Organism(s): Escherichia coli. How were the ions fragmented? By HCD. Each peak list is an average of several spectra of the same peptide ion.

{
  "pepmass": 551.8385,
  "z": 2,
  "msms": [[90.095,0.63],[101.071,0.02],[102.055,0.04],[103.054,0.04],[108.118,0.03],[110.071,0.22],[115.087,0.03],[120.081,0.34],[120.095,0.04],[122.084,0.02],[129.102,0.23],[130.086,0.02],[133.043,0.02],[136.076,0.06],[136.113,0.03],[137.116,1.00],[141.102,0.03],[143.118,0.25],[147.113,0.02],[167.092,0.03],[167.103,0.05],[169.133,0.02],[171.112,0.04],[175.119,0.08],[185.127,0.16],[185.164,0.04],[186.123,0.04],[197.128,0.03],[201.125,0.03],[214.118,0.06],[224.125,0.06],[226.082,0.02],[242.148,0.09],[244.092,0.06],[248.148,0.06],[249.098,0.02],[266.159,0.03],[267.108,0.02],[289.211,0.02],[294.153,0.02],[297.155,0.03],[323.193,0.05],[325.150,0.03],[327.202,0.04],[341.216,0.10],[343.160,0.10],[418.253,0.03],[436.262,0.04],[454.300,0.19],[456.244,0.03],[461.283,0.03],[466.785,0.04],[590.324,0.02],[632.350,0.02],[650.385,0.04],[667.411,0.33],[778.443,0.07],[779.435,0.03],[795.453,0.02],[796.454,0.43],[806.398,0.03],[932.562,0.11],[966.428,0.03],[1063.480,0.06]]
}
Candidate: GLK(+8.01)ENVIVGR(+10.01) - very strong
PTMs: a heavy SILAC label on K3 and a heavy SILAC label on R10; Theoretical neutral mass: 1101.6625 Da; Explained intensity: 38%; Cleavages seen: 7 of 9; Organism: Escherichia coli
Marked peaks: 102.055 immonium E | 143.118 a2 | 171.112 b2 | 185.127 y1 | 242.148 y2 | 289.211 b3-H2O | 325.150 internal-ENV-H2O | 327.202 internal-NVI | 341.216 y3 | 343.160 internal-ENV | 418.253 b4-H2O | 436.262 b4 | 454.300 y4 | 456.244 internal-ENVI | 466.785 y8++ | 632.350 b6-NH3 | 650.385 y6-NH3 | 667.411 y6 | 778.443 y7-H2O | 779.435 y7-H2O 13C | 796.454 y7 | 932.562 y8